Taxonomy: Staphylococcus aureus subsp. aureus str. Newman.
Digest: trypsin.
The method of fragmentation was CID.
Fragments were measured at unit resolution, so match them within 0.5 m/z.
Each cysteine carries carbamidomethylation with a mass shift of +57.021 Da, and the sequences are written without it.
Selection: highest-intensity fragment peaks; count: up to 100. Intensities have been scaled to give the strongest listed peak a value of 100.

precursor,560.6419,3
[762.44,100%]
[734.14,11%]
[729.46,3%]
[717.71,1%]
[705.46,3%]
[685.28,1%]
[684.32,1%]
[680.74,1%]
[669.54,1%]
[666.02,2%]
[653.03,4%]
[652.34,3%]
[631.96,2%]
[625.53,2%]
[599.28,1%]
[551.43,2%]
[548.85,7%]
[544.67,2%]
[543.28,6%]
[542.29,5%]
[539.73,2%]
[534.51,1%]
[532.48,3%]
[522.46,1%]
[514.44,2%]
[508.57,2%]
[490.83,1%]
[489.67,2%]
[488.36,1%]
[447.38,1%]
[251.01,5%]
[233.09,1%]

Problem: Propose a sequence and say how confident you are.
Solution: GVGGFNTILK(+8)EIEER(+10)
How sure: 99%

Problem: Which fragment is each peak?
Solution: y10++ = 631.96 | y11++ = 705.46 | y12++ = 734.14 | y13++ = 762.44 | b6+ = 532.48

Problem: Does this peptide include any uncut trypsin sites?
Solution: None present.

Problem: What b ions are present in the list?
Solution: b6.

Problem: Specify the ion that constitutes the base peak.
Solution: The ion observed at m/z 762.44 is y13++. It represents the last 13 residues (GGFNTILKEIEER), charge 2+.